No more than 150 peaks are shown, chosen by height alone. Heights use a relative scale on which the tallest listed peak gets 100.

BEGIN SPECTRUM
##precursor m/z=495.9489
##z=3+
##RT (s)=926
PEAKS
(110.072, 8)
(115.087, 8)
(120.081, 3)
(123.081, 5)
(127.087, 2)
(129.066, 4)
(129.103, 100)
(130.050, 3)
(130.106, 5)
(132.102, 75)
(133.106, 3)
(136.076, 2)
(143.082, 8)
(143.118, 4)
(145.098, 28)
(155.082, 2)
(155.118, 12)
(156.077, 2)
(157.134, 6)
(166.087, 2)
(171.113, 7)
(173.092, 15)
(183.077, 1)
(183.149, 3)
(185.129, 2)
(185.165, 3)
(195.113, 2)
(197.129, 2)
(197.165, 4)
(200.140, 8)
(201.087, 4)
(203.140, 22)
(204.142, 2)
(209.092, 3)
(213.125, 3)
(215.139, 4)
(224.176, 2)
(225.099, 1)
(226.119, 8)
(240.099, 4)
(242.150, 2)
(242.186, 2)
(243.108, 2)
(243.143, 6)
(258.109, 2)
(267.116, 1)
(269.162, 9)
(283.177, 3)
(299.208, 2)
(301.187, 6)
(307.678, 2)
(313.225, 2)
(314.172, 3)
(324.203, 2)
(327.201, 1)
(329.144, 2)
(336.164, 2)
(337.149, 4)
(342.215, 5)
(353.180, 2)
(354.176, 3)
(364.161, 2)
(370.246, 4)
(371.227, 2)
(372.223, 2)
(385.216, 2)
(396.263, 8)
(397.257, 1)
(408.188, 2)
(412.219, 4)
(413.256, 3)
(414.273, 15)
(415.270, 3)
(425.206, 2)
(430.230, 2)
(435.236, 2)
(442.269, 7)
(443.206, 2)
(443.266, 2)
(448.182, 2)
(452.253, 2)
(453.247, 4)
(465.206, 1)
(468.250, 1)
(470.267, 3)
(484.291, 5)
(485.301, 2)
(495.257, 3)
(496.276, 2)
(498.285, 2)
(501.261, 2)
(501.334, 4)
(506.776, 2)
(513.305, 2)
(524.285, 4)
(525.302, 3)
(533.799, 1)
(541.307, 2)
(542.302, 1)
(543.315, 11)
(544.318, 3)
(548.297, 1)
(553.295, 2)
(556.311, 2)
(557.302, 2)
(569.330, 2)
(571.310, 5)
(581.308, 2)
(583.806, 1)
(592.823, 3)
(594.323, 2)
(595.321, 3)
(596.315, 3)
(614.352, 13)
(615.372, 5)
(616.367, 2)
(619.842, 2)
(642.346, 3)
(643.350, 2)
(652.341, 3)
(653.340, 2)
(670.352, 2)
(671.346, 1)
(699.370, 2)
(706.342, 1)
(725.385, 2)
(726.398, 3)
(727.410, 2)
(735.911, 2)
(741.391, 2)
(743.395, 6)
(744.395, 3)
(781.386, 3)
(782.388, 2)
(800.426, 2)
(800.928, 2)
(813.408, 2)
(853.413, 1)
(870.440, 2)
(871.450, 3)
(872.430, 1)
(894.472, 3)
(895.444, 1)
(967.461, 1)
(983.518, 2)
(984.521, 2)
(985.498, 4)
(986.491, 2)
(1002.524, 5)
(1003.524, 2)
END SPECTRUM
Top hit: TAKLEAEQNKVAAL
Assignment confidence: confident
Modifications: none
Elemental formula: C64H112N18O22
Share of listed intensity explained: 38%
Bond coverage: 11 of 13
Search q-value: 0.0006
Protein: OmpA-like domain-containing protein (NITMOv2_2507, A0A0K2GD97)
Order taken from the database: T1-A2, V11-A12
What each peak is:
- y_1+, 132.10
- y_1+ M+1, 133.11
- a_2+, 145.10
- b_2-H2O+, 155.08
- b_2+, 173.09
- y_2-H2O+, 185.13
- y_2+, 203.14
- y_2+ M+1, 204.14
- VAA internal, 242.15
- b_3-H2O+, 283.18
- KVA internal, 299.21
- b_3+, 301.19
- b_6++, 307.68
- AKL internal, 313.23
- LEA internal, 314.17
- AEQ internal, 329.14
- NKV internal, 342.22
- KVAA internal, 370.25
- KLE internal, 371.23
- y_7++, 372.22
- b_4-H2O+, 396.26
- b_4+, 414.27
- AKLE internal, 442.27
- b_5-H2O+, 525.30
- b_5+, 543.32
- b_5+ M+1, 544.32
- b_10-H2O++, 548.30
- b_10++, 557.30
- b_6+, 614.35
- b_12++, 642.35
- b_7-H2O+, 725.39
- b_7+, 743.40
- b_7+ M+1, 744.40
- b_8+, 871.45
- b_9+, 985.50

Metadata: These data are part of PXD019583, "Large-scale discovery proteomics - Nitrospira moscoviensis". Species: Nitrospira moscoviensis. Experimental condition: strain: M-1; genome: NZ_CP011801.1; material: cells; medium: NOB mineral salts medium with nitrite; setting: membrane bioreactor, steady state; extract: membrane protein fraction (DDM solubilised). The sample was digested using chymotrypsin. Recorded on Q Exactive.